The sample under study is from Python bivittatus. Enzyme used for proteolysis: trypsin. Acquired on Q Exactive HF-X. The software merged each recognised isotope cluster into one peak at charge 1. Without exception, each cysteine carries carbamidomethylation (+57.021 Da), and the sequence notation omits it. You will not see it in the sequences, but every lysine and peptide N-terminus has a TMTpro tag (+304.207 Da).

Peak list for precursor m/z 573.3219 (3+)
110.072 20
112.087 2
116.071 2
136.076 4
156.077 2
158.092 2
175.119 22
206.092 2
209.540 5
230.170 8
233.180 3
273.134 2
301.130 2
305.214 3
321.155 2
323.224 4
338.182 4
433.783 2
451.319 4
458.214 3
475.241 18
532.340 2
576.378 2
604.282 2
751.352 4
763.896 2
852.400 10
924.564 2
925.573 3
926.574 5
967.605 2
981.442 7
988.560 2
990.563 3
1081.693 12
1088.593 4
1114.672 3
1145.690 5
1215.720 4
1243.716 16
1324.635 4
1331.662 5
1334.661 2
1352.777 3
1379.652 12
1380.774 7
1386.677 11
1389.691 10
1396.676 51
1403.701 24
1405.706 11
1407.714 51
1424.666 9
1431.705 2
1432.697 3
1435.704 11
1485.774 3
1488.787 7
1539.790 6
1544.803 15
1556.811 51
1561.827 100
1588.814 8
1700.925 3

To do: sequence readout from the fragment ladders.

The precursor at m/z 573.3219 with charge 3+ has a neutral mass of 1716.944 Da.

Reading the y ions from the C-terminus, with water plus a proton (19.018) as the start:
y1 175.119: +156.101 = R
y2 338.182: +163.063 = Y
y3 475.241: +137.059 = H
y4 604.282: +129.041 = E
y5 751.352: +147.070 = F
y6 852.400: +101.048 = T
y7 981.442: +129.042 = E
The whole peptide (MH+) lies 736.51 above the last y ion, matching K(+304.21) with the terminal +304.21

Reading the b ions from the N-terminus, with a proton (1.007) as the start:
b 967.605: +966.598 = a gap, not read here
b 1114.672: +147.067 = F
b 1243.716: +129.044 = E
b 1380.774: +137.058 = H
Remaining mass between the last b ion and MH+ - H2O: 319.17 = possibly R + Y

For the matched peptide, KETFEHYR, the calculated mass is 1716.944 Da.

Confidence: 99%
Fragment ions:
ion	m/z
imm. H	110.072
imm. R-17	112.087
imm. Y	136.076
y1-17	158.092
y1	175.119
tag ion	305.214
y2-17	321.155
y2	338.182
b2^2	433.783
y3-17	458.214
y3	475.241
y4	604.282
y5	751.352
y6	852.400
b3	967.605
y7	981.442
b4	1114.672
a5	1215.720
b5	1243.716
a6	1352.777
b6	1380.774